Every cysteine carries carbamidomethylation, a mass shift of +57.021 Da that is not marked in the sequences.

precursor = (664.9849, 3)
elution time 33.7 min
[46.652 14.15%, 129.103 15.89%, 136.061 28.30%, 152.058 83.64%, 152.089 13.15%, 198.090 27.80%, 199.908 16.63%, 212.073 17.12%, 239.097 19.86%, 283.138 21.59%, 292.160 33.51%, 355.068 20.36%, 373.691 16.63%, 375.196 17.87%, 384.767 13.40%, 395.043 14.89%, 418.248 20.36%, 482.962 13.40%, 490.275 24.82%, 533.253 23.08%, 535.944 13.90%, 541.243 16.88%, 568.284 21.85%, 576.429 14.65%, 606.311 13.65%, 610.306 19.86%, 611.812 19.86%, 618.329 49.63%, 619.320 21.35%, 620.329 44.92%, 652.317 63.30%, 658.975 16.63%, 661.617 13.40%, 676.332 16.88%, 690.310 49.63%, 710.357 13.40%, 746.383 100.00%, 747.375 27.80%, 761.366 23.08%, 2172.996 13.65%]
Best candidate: (-17.03)-QAYKTDPANM(+15.99)KQEAATAR
Confidence: good, 90%
Chemical formula: C83H133N25O30S; Mass error: -2.1 ppm; Bond coverage: 5 of 17; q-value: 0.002; Observed mass: 1991.933 Da; Residues the ladder does not order: Q1-D6, P7-A8, N9-K11, E13-A14, A15-R18
Fragment annotation:
[46.652 14.15% n/a, 129.103 15.89% n/a, 136.061 28.30% n/a, 152.058 83.64% n/a, 152.089 13.15% n/a, 198.090 27.80% n/a, 199.908 16.63% n/a, 212.073 17.12% n/a, 239.097 19.86% n/a, 283.138 21.59% n/a, 292.160 33.51% n/a, 355.068 20.36% n/a, 373.691 16.63% y7++, 375.196 17.87% n/a, 384.767 13.40% n/a, 395.043 14.89% n/a, 418.248 20.36% y4, 482.962 13.40% n/a, 490.275 24.82% n/a, 533.253 23.08% n/a, 535.944 13.90% n/a, 541.243 16.88% n/a, 568.284 21.85% y10++, 576.429 14.65% n/a, 606.311 13.65% n/a, 610.306 19.86% n/a, 611.812 19.86% n/a, 618.329 49.63% y6, 619.320 21.35% n/a, 620.329 44.92% y12-CH4SO++, 652.317 63.30% y12++, 658.975 16.63% parent-H2O+++, 661.617 13.40% n/a, 676.332 16.88% n/a, 690.310 49.63% b6, 710.357 13.40% n/a, 746.383 100.00% y7, 747.375 27.80% n/a, 761.366 23.08% n/a, 2172.996 13.65% n/a]

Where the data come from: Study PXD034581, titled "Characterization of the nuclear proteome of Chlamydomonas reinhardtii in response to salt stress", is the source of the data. Biological source: Chlamydomonas reinhardtii. Sample details: strain: CC-503 cw92 mt+; material: cells; extract: nuclear proteins; medium: TAP medium; time: 24 h. Proteins were digested with trypsin. Instrument for these spectra: maXis.